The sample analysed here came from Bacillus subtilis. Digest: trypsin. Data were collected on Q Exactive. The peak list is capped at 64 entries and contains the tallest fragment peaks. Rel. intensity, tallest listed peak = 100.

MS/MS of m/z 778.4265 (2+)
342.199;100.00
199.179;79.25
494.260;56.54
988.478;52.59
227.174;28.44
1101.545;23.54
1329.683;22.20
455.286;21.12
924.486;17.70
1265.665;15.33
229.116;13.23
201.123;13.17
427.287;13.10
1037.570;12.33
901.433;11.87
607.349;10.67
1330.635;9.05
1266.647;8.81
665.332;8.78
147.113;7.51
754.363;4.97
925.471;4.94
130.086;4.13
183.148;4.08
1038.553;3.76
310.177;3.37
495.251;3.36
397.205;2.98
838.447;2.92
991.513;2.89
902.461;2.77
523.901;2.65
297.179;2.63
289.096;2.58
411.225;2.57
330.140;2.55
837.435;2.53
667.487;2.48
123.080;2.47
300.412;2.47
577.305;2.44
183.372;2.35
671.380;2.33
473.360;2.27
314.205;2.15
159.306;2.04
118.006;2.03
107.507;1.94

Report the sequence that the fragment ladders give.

Charge 2+ and m/z 778.4265 put the neutral mass of the precursor at 1554.838 Da.

y ladder as read from the C-terminus, with water plus a proton (19.018) as the base:
y1 147.113: +128.095 = K
y2 310.177: +163.064 = Y
y3 397.205: +87.028 = S
y4 494.260: +97.055 = P
y5 607.349: +113.089 = L/I
y7 901.433: +294.084 = a mass that would fit F + M(+15.99), or M + Y, or M(+15.99) + M(+15.99)
y8 988.478: +87.045 = S
y9 1101.545: +113.067 = L/I
Intact peptide (MH+) less the final y ion: 454.30 = a stretch that the mass alone does not identify

From the N-terminus, the b series, with one proton (1.007) as its origin:
b2 227.174: +226.167 = tentatively L/I + L/I
b3 342.199: +115.025 = D
b4 455.286: +113.087 = L/I

Sequence with mass gaps: [gap 226.167]DLLS[gap 294.084]LPSYK. Read L as L or I.

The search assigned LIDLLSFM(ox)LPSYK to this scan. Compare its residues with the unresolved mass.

Gap 226.167 -> LI (226.168)
Gap 294.084 -> FM(ox) (294.104)
Peptide mass: 1554.837 Da (calculated).

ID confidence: near certain, 99%
Annotated peaks:
m/z 130.086: y1-NH3
m/z 147.113: y1
m/z 199.179: a2
m/z 201.123: internal LS
m/z 227.174: b2
m/z 229.116: internal ID
m/z 310.177: y2
m/z 314.205: a3
m/z 342.199: b3
m/z 397.205: y3
m/z 427.287: a4
m/z 455.286: b4
m/z 494.260: y4
m/z 607.349: y5
m/z 665.332: y11^2+
m/z 901.433: y7
m/z 924.486: y8-CH4SO
m/z 988.478: y8
m/z 1037.570: y9-CH4SO
m/z 1101.545: y9
m/z 1329.683: y11